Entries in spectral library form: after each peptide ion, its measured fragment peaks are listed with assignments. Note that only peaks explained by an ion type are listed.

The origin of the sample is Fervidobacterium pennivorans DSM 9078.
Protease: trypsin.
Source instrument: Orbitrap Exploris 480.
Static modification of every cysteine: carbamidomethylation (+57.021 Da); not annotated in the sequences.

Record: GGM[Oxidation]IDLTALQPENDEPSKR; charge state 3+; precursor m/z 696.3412
BEGIN PEAKS
1071.504	100 <y9>
262.086	39 <b3>
536.255	25 <y9++>
175.119	21 <y1>
591.777	16 <y10-NH3++>
487.298	16 <y4>
1199.560	13 <y10>
845.410	9 <y7>
591.278	9 <y10-H2O++>
490.195	8 <b5>
974.459	8 <y8>
286.175	8 <internal LTA>
END PEAKS
Confidence: confident, 99%